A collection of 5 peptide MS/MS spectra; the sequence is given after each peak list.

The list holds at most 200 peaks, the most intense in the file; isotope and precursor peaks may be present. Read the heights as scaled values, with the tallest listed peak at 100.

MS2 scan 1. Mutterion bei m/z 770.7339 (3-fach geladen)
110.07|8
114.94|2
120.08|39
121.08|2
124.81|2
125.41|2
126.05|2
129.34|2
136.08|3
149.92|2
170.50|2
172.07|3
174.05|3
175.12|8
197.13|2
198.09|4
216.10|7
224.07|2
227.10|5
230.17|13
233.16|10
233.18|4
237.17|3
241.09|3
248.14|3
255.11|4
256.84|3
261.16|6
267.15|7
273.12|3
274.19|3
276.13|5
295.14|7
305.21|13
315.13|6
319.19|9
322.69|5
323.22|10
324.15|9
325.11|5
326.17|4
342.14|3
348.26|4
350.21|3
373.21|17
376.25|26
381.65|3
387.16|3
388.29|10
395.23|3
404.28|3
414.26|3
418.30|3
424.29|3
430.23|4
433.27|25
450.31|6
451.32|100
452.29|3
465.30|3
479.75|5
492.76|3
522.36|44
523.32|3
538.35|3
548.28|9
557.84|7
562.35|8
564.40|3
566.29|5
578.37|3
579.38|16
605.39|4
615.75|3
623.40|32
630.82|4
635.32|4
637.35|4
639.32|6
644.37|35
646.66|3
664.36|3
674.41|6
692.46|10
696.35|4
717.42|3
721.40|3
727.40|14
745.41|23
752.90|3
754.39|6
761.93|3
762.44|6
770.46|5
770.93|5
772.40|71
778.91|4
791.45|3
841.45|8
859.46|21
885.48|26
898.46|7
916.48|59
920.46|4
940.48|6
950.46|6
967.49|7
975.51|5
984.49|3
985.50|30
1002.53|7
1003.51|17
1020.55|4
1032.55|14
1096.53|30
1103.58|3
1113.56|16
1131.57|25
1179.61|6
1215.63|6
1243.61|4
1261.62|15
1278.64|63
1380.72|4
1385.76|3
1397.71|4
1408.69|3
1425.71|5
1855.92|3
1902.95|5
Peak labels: 451.32 = y1 +K[+304.2071], 522.36 = y2 +A, 623.40 = y3 +T, 772.40 = y4 +C[+45.9877], 885.48 = y5 +I, 1032.55 = y6 +F, 1179.61 = y7 +F, 376.25 = b1 +[+304.2071]-A, 433.27 = b2 +G, 644.37 = b4 +PN, 745.41 = b5 +T, 859.46 = b6 +N, 916.48 = b7 +G, 1003.51 = b8 +S, 1131.57 = b9 +Q, 1278.64 = b10 +F, 1425.71 = b11 +F, 605.39 = y3-H2O, 754.39 = y4-H2O, 727.40 = b5-H2O, 841.45 = b6-H2O, 898.46 = b7-H2O, 985.50 = b8-H2O, 1113.56 = b9-H2O, 1261.62 = b10-NH3, 348.26 = a1, 717.42 = a5, 975.51 = a8, 1103.58 = a9, 1397.71 = a11, 172.07 = int(NG), 198.09 = int(NT-H2O), 216.10 = int(NT), 233.16 = int(FI-CO), 248.14 = int(QF-CO), 255.11 = int(TNG-H2O), 261.16 = int(FI), 267.15 = int(FF-CO), 273.12 = int(TNG), 276.13 = int(QF), 295.14 = int(FF), 387.16 = int(NTNG), 120.08 = Imm-F, 305.21 = whole tag, 121.08 = Imm-F isotope
Ranking:
1. [+304.2071]-AGPNTNGSQFFIC[+45.9877]TAK[+304.2071] (very likely)
Organism: Mus musculus

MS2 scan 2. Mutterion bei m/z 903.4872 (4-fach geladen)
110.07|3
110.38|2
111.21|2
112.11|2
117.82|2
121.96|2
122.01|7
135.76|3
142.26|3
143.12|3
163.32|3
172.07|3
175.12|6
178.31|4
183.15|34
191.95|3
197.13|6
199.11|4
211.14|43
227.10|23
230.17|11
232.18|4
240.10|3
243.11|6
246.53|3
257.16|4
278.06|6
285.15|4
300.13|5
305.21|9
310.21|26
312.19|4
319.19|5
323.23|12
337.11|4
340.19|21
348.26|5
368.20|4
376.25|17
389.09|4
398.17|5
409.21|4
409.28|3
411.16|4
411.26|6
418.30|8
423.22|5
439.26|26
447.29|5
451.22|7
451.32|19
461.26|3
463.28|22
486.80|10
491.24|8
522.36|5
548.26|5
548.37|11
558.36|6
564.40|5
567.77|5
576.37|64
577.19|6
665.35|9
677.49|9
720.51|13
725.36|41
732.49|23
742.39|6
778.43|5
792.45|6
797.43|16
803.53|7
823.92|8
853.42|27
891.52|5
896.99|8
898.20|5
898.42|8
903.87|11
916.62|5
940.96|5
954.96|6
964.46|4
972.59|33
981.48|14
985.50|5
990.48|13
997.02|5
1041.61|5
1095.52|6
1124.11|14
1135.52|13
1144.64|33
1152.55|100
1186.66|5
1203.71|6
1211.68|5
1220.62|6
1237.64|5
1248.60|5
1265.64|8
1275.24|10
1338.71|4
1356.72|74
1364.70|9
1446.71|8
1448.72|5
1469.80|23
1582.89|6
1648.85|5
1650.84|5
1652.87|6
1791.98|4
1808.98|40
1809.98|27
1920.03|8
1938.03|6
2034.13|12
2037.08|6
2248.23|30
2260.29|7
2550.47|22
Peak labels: 175.12 = y1 +R, 720.51 = y3 +LK[+304.2071], 972.59 = y5 +HD, 486.80 = y5++, 1144.64 = y7 +GD, 1356.72 = y9 +PD, 1469.80 = y10 +L, 1582.89 = y11 +I, 1808.98 = y13 +PE, 1938.03 = y14 +E, 2037.08 = y15 +V, 1124.11 = y17++ +PI, 376.25 = b1 +[+304.2071]-A, 463.28 = b2 +S, 576.37 = b3 +I, 725.36 = b4 +C[+45.9877], 853.42 = b5 +Q, 981.48 = b6 +Q, 1095.52 = b7 +N, 1152.55 = b8 +G, 1265.64 = b9 +I, 1364.70 = b10 +V, 1338.71 = y9-H2O, 1920.03 = y14-H2O, 558.36 = b3-H2O, 964.46 = b6-NH3, 1135.52 = b8-NH3, 1248.60 = b9-NH3, 348.26 = a1, 548.37 = a3, 1237.64 = a9, 172.07 = int(NG), 183.15 = int(PI-CO), 197.13 = int(VP), 199.11 = int(EP-CO), 211.14 = int(PI), 227.10 = int(EP), 243.11 = int(QN), 278.06 = int(C[+45.9877]Q), 285.15 = int(NGI), 300.13 = int(QNG), 310.21 = int(IVP), 340.19 = int(PEI), 409.28 = int(VPIV), 439.26 = int(PIVE), 665.35 = int(PIVEPE), 110.07 = Imm-H, 305.21 = whole tag, 1809.98 = y13 isotope
Ranking:
1. [+304.2071]-ASIC[+45.9877]QQNGIVPIVEPEILPDGDHDLK[+304.2071]R (very likely)

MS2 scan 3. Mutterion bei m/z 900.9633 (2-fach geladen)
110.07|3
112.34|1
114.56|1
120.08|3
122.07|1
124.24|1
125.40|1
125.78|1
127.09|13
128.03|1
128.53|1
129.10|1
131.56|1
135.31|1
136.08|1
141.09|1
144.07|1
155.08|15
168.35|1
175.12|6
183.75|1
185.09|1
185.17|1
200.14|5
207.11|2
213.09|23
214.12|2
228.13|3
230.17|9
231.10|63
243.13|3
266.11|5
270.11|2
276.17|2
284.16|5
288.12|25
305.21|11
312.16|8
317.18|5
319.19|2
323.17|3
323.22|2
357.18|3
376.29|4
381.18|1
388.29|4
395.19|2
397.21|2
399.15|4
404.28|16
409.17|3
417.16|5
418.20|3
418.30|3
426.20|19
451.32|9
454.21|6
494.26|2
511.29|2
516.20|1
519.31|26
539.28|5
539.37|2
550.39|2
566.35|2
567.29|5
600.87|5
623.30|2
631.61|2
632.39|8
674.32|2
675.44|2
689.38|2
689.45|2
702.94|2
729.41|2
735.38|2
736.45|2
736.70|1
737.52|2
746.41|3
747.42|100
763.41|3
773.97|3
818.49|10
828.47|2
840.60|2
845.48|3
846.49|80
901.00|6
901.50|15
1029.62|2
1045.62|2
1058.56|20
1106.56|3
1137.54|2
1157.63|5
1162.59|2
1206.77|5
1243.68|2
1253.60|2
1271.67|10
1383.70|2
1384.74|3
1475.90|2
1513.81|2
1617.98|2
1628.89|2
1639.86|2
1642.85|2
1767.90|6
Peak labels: 231.10 = y2 +PD, 288.12 = y3 +G, 417.16 = y4 +E, 404.28 = b1 +(tmtpro)-V, 519.31 = b2 +D, 632.39 = b3 +I, 747.42 = b4 +D, 846.49 = b5 +V, 1058.56 = b7 +PD, 1157.63 = b8 +V, 1271.67 = b9 +N, 1513.81 = b11 +IE, 213.09 = y2-H2O, 270.11 = y3-H2O, 399.15 = y4-H2O, 729.41 = b4-H2O, 828.47 = b5-H2O, 376.29 = a1, 818.49 = a5, 1243.68 = a9, 127.09 = int(GP-CO), 155.08 = int(GP), 200.14 = int(NI-CO), 214.12 = int(VN), 228.13 = int(NI), 243.13 = int(IE), 312.16 = int(DVP), 357.18 = int(NIE), 397.21 = int(IEGP), 426.20 = int(PDVN), 539.28 = int(PDVNI), 305.21 = whole tag
Ranking:
1. (tmtpro)-VDIDVPDVNIEGPD (near certain)
Calculated monoisotopic mass: 1799.9114 Da | Intensity explained: 70% | Bonds covered: 11 of 13 | Organism: Mus musculus | Peptide ends: one end was not made by the enzyme

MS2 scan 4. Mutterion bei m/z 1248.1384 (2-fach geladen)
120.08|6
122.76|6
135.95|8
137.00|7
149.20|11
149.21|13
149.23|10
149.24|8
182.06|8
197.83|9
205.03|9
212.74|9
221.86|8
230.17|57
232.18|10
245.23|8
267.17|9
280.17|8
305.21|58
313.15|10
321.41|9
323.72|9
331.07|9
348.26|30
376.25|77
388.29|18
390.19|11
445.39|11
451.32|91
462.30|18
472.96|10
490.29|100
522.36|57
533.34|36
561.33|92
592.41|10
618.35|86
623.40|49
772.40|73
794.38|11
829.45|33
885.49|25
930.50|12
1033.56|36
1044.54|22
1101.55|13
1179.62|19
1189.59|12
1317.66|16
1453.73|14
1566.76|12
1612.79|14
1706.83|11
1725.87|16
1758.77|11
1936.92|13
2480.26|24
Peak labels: 451.32 = y1 +K[+304.2071], 522.36 = y2 +A, 623.40 = y3 +T, 772.40 = y4 +C[+45.9877], 885.49 = y5 +I, 1179.62 = y7 +FF, 376.25 = b1 +[+304.2071]-A, 490.29 = b2 +N, 561.33 = b3 +A, 618.35 = b4 +G, 829.45 = b6 +PN, 930.50 = b7 +T, 1044.54 = b8 +N, 1101.55 = b9 +G, 348.26 = a1, 462.30 = a2, 533.34 = a3, 313.15 = int(PNT), 120.08 = Imm-F, 305.21 = whole tag
Ranking:
1. [+304.2071]-ANAGPNTNGSQFFIC[+45.9877]TAK[+304.2071] (very likely)
Organism: Mus musculus

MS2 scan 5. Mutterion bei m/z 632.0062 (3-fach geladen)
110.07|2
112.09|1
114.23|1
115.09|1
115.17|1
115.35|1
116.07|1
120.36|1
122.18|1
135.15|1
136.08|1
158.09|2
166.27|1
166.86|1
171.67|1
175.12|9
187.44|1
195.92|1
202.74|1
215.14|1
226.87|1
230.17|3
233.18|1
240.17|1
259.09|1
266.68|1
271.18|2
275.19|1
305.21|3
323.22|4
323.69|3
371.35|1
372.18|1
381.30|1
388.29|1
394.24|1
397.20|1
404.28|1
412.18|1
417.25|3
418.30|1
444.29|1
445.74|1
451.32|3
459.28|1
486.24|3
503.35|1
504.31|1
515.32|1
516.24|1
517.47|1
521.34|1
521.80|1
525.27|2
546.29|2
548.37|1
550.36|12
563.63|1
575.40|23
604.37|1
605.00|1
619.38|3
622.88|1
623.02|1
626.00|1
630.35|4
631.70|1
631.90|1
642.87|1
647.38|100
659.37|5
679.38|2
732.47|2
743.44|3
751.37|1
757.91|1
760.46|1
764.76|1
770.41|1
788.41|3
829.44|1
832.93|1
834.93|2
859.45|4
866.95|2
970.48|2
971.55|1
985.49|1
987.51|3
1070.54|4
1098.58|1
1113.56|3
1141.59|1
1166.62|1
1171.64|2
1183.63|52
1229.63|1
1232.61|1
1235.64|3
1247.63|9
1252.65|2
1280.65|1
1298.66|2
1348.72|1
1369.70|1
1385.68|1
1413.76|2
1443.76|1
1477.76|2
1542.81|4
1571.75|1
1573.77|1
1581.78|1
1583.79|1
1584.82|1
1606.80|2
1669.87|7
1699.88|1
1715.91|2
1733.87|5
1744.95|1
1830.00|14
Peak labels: 175.12 = y1 +R, 417.25 = y3 +EL, 546.29 = y4 +E, 659.37 = y5 +I, 788.41 = y6 +E, 859.45 = y7 +A, 987.51 = y8 +Q, 1247.63 = y10 +LM(ox), 266.68 = b2++ +(tmtpro)-RA, 647.38 = b3 +N(deam), 760.46 = b4 +L, 1235.64 = b8, 1348.72 = b9 +I, 1477.76 = b10 +E, 1606.80 = b11 +E, 158.09 = y1-NH3, 271.18 = y2-NH3, 970.48 = y8-NH3, 1070.54 = y9-CH4SO, 1183.63 = y10-CH4SO, 1229.63 = y10-H2O, 1298.66 = y11-CH4SO, 1369.70 = y12-CH4SO, 515.32 = b2-NH3, 630.35 = b3-NH3, 743.44 = b4-NH3, 445.74 = b5-NH3++, 971.55 = b6-CH4SO, 1171.64 = b8-CH4SO, 1413.76 = b10-CH4SO, 1542.81 = b11-CH4SO, 619.38 = a3, 732.47 = a4, 626.00 = prec-H2O+++, 259.09 = int(EE), 372.18 = int(EIE), 112.09 = Imm-R-NH3, 305.21 = whole tag, 135.15 = reporter ion
Ranking:
1. (tmtpro)-RAN(deam)LM(ox)QAEIEELR (near certain)
Calculated monoisotopic mass: 1892.9951 Da | Intensity explained: 62% | Bonds covered: 11 of 12 | Organism: Mus musculus

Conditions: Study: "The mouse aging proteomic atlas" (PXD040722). The specimen is from Mus musculus. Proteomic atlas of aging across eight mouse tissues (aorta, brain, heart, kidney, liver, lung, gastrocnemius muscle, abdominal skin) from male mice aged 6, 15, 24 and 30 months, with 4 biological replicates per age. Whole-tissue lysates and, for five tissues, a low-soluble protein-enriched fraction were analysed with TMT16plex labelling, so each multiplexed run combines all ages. Tissue pulverised in liquid nitrogen; whole-tissue lysate in Laemmli buffer or low-soluble fraction after SDS/water washes; S-Trap trypsin digestion, TMT16plex labelling, high-pH RP fractionation; nano-LC C18 on Orbitrap Fusion Lumos, positive DDA. Proteolysis was carried out with trypsin. The peptides were measured on Orbitrap Fusion Lumos.